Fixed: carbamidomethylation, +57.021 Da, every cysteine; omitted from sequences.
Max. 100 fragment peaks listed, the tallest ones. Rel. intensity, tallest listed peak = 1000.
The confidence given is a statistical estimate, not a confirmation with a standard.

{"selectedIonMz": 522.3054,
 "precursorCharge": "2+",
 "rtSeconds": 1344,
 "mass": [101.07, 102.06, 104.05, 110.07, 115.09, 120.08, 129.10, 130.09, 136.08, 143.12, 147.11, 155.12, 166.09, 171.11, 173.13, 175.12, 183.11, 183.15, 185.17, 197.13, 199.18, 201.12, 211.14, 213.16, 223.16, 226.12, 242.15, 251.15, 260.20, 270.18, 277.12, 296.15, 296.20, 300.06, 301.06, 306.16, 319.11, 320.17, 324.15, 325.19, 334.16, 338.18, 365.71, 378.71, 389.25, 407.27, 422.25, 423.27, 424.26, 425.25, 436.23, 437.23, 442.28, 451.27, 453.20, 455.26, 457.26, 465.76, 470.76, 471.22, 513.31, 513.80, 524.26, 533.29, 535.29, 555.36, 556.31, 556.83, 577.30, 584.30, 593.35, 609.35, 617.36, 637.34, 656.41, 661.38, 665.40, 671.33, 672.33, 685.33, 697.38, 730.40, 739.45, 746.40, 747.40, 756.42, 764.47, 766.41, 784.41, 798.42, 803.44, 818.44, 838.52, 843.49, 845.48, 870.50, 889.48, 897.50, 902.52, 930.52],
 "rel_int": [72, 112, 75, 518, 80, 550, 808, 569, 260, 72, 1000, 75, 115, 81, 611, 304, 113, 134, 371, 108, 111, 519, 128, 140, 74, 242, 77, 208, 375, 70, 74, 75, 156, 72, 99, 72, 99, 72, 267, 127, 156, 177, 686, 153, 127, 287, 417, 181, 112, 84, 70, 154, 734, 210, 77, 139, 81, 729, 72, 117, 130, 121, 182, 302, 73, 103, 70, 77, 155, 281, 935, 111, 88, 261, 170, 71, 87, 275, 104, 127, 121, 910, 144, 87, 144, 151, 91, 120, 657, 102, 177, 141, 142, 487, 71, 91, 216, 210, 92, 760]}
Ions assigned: 147.11 (y1) | 593.35 (y4) | 730.40 (y5) | 129.10 (y1-18) | 930.52 (y7) | 465.76 (y7^2) | 365.71 (y5^2) | 784.41 (b6) | 173.13 (a2) | 130.09 (y1-17) | 120.08 (imm(F)) | 201.12 (b2) | 110.07 (imm(H)) | 843.49 (y6) | 422.25 (y6^2) | 260.20 (y2) | 407.27 (y3) | 584.30 (internal LHWF) | 324.15 (internal HW) | 637.34 (b5) | 897.50 (b7) | 451.27 (b4) | 251.15 (internal LH) | 524.26 (internal SLHW) | 423.27 (a4) | 338.18 (internal SLH) | 334.16 (internal WF) | 296.20 (b3-18) | 437.23 (internal LHW) | 756.42 (a6) | 389.25 (y3-18) | 766.41 (b6-18) | 471.22 (internal HWF) | 183.11 (b2-18) | 609.35 (a5) | 296.15 (internal HW-28) | 223.16 (internal LH-28) | 320.17 (internal SLH-18) | 306.16 (internal WF-28)
Possible sequences:
- LSLHWFLK (confidence 99%)
Modifications: none; Formula: C53H78N12O10; Calculated monoisotopic mass: 1042.5964 Da; Error: -0.1 ppm; Intensity explained: 64%; From protein: Uncharacterized protein (VC_1492, Q9KRZ1); Species: Vibrio cholerae; Neutral mass: 1042.596 Da; Order not shown by the fragments: none

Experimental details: Species sampled: Vibrio cholerae O1 biovar El Tor str. N16961. The sample: strain: N16961; material: membrane fraction; fraction: gel band 10. Enzymatic digestion was performed using trypsin. Tandem mass spectra were obtained on Orbitrap Fusion Lumos.